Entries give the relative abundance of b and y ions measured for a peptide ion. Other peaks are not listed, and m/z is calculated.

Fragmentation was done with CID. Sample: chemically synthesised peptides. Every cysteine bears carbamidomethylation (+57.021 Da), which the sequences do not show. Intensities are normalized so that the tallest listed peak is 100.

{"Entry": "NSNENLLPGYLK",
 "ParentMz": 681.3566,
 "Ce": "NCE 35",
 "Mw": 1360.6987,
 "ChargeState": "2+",
 "ms2": {"260.20": [5, "y2"], "445.17": [4, "b4"], "480.28": [2, "y4"], "559.21": [4, "b5"], "577.33": [100, "y5"], "580.82": [5, "y10²⁺"], "624.34": [2, "y11²⁺"], "672.29": [33, "b6"], "690.42": [23, "y6"], "785.38": [28, "b7"], "803.50": [7, "y7"], "917.55": [10, "y8"], "1046.59": [5, "y9"], "1102.52": [6, "b10"], "1160.63": [5, "y10"], "1215.60": [2, "b11"]}}

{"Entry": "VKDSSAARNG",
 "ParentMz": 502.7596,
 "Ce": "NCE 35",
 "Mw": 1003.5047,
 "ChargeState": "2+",
 "ms2": {"228.17": [19, "b2"], "244.63": [2, "y5²⁺"], "343.20": [12, "b3"], "346.18": [5, "y3"], "408.22": [2, "b8²⁺"], "417.22": [12, "y4"], "430.23": [4, "b4"], "453.23": [37, "y9²⁺"], "465.24": [11, "b9²⁺"], "488.26": [19, "y5"], "517.26": [3, "b5"], "575.29": [12, "y6"], "588.30": [5, "b6"], "659.34": [3, "b7"], "662.32": [26, "y7"], "777.35": [100, "y8"], "815.44": [1, "b8"]}}

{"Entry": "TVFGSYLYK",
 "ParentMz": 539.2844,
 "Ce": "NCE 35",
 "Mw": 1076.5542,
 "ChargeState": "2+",
 "ms2": {"201.12": [19, "b2"], "310.18": [1, "y2"], "348.19": [2, "b3"], "439.23": [10, "y7²⁺"], "673.36": [1, "y5"], "730.38": [10, "y6"], "877.45": [100, "y7"], "931.46": [1, "b8"]}}

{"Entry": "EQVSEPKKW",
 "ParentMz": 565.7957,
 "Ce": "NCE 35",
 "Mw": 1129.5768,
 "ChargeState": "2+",
 "ms2": {"205.10": [27, "y1"], "258.11": [18, "b2"], "333.19": [27, "y2"], "437.25": [27, "y7²⁺"], "463.75": [18, "b8²⁺"], "501.27": [18, "y8²⁺"], "558.34": [100, "y4"], "687.38": [18, "y5"], "774.41": [73, "y6"], "873.48": [55, "y7"], "926.49": [45, "b8"]}}

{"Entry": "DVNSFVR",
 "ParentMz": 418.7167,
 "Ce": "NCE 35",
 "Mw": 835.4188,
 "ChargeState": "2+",
 "ms2": {"175.12": [13, "y1"], "215.10": [37, "b2"], "254.65": [2, "y4²⁺"], "274.19": [7, "y2"], "311.67": [6, "y5²⁺"], "329.15": [8, "b3"], "361.20": [3, "y6²⁺"], "508.29": [18, "y4"], "563.25": [4, "b5"], "622.33": [100, "y5"], "662.31": [4, "b6"]}}

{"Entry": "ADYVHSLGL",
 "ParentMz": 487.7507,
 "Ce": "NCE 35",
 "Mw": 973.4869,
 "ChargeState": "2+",
 "ms2": {"187.07": [23, "b2"], "189.12": [53, "y2"], "302.21": [3, "y3"], "350.13": [19, "b3"], "389.24": [10, "y4"], "393.69": [5, "b7²⁺"], "394.72": [100, "y7²⁺"], "422.20": [26, "b8²⁺"], "449.20": [11, "b4"], "452.23": [14, "y8²⁺"], "526.30": [43, "y5"], "586.26": [15, "b5"], "625.37": [42, "y6"], "673.29": [5, "b6"], "786.38": [87, "b7"], "788.43": [75, "y7"], "843.40": [56, "b8"], "903.46": [6, "y8"]}}

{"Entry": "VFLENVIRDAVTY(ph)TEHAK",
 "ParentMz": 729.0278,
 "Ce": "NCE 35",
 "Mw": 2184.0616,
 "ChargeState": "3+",
 "ms2": {"247.14": [8, "b2"], "293.15": [1, "y5²⁺"], "355.21": [5, "y3"], "360.23": [4, "b3"], "414.67": [8, "y6²⁺"], "465.19": [15, "y7²⁺"], "484.25": [8, "y4"], "486.29": [2, "b8²⁺"], "489.27": [7, "b4"], "514.73": [18, "y8²⁺"], "543.80": [31, "b9²⁺"], "550.24": [4, "y9²⁺"], "579.32": [31, "b10²⁺"], "585.30": [19, "y5"], "603.31": [6, "b5"], "607.76": [37, "y10²⁺"], "628.85": [10, "b11²⁺"], "679.38": [24, "b12²⁺"], "685.81": [29, "y11²⁺"], "702.38": [43, "b6"], "742.35": [21, "y12²⁺"], "791.88": [10, "y13²⁺"], "800.89": [3, "b13²⁺"], "815.47": [9, "b7"], "828.33": [26, "y6"], "848.91": [28, "y14²⁺"], "851.42": [3, "b14²⁺"], "913.43": [27, "y15²⁺"], "915.94": [5, "b15²⁺"], "929.38": [71, "y7"], "969.97": [100, "y16²⁺"], "971.57": [35, "b8"], "984.47": [9, "b16²⁺"], "1019.99": [17, "b17²⁺"], "1028.44": [26, "y8"], "1043.50": [16, "y17²⁺"], "1086.59": [4, "b9"], "1099.48": [6, "y9"], "1157.63": [23, "b10"], "1214.51": [10, "y10"], "1256.70": [11, "b11"]}}

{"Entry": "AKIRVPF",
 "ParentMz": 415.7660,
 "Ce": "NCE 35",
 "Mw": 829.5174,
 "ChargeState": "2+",
 "ms2": {"166.09": [3, "y1"], "200.14": [17, "b2"], "263.14": [27, "y2"], "313.22": [5, "b3"], "333.23": [14, "b6²⁺"], "362.21": [3, "y3"], "380.25": [21, "y6²⁺"], "469.32": [5, "b4"], "518.31": [20, "y4"], "568.39": [25, "b5"], "631.39": [100, "y5"], "665.45": [1, "b6"]}}

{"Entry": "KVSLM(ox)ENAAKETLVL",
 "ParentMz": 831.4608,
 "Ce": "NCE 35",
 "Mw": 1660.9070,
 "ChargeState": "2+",
 "ms2": {"428.29": [2, "b4"], "544.30": [1, "y10²⁺"], "544.79": [1, "b10²⁺"], "575.32": [3, "b5"], "609.31": [4, "b11²⁺"], "659.84": [6, "b12²⁺"], "674.36": [1, "y12²⁺"], "702.44": [13, "y6"], "704.36": [3, "b6"], "716.38": [44, "b13²⁺"], "717.88": [5, "y13²⁺"], "765.91": [100, "b14²⁺"], "767.41": [6, "y14²⁺"], "773.48": [4, "y7"], "818.41": [4, "b7"], "889.44": [7, "b8"], "958.56": [1, "y9"], "960.48": [18, "b9"], "1087.60": [2, "y10"], "1088.58": [6, "b10"], "1217.62": [2, "b11"], "1234.63": [1, "y11"], "1318.67": [1, "b12"], "1434.75": [2, "y13"]}}

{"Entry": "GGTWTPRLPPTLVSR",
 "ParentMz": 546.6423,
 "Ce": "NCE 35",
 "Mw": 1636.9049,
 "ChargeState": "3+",
 "ms2": {"216.10": [1, "b3"], "361.22": [2, "y3"], "385.23": [17, "y7²⁺"], "402.18": [2, "b4"], "435.24": [4, "b8²⁺"], "483.76": [7, "b9²⁺"], "503.22": [100, "b5"], "519.82": [3, "y9²⁺"], "532.29": [2, "b10²⁺"], "568.35": [18, "y10²⁺"], "575.35": [2, "y5"], "582.81": [1, "b11²⁺"], "618.87": [29, "y11²⁺"], "639.35": [2, "b12²⁺"], "672.40": [11, "y6"], "711.91": [16, "y12²⁺"], "762.44": [2, "y13²⁺"], "769.46": [7, "y7"], "869.46": [3, "b8"]}}

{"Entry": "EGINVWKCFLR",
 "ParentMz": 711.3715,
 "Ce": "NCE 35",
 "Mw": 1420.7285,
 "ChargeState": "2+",
 "ms2": {"288.20": [4, "y2"], "300.16": [2, "b3"], "414.20": [4, "b4"], "435.27": [12, "y3"], "455.24": [8, "y6²⁺"], "504.78": [4, "y7²⁺"], "513.27": [6, "b5"], "561.80": [33, "y8²⁺"], "595.30": [52, "y4"], "618.34": [13, "y9²⁺"], "646.85": [56, "y10²⁺"], "699.35": [13, "b6"], "723.40": [35, "y5"], "909.48": [100, "y6"], "987.47": [2, "b8"], "1008.54": [19, "y7"], "1122.59": [17, "y8"], "1235.67": [2, "y9"], "1247.62": [10, "b10"]}}

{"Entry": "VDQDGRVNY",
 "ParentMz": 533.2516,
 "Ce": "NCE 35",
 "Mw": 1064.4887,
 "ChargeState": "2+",
 "ms2": {"182.08": [7, "y1"], "215.10": [11, "b2"], "276.15": [4, "y4²⁺"], "296.12": [12, "y2"], "343.16": [9, "b3"], "385.69": [7, "b7²⁺"], "395.19": [12, "y3"], "426.20": [77, "y7²⁺"], "442.71": [77, "b8²⁺"], "458.19": [21, "b4"], "483.72": [18, "y8²⁺"], "515.21": [100, "b5"], "551.29": [5, "y4"], "608.32": [21, "y5"], "671.31": [20, "b6"], "723.34": [34, "y6"], "770.38": [25, "b7"], "851.40": [21, "y7"], "884.42": [16, "b8"]}}

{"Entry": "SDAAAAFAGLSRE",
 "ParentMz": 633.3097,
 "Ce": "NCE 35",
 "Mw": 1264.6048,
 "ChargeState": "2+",
 "ms2": {"274.10": [7, "b3"], "304.16": [34, "y2"], "345.14": [5, "b4"], "391.19": [34, "y3"], "416.18": [17, "b5"], "425.72": [5, "y8²⁺"], "461.24": [5, "y9²⁺"], "487.21": [32, "b6"], "496.76": [7, "y10²⁺"], "504.28": [37, "y4"], "532.28": [12, "y11²⁺"], "559.78": [100, "b12²⁺"], "561.30": [80, "y5"], "589.79": [32, "y12²⁺"], "705.32": [46, "b8"], "762.34": [24, "b9"], "779.40": [46, "y7"], "850.44": [37, "y8"], "875.43": [88, "b10"], "921.48": [20, "y9"], "962.46": [29, "b11"], "992.52": [5, "y10"], "1118.56": [41, "b12"]}}

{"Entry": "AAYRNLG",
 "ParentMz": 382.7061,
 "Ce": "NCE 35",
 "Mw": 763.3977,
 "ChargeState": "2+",
 "ms2": {"143.08": [24, "b2"], "189.12": [4, "y2"], "303.17": [2, "y3"], "306.14": [3, "b3"], "311.67": [16, "y5²⁺"], "345.19": [100, "b6²⁺"], "347.19": [10, "y6²⁺"], "459.27": [12, "y4"], "462.25": [8, "b4"], "576.29": [10, "b5"], "622.33": [100, "y5"], "689.37": [3, "b6"], "693.37": [5, "y6"]}}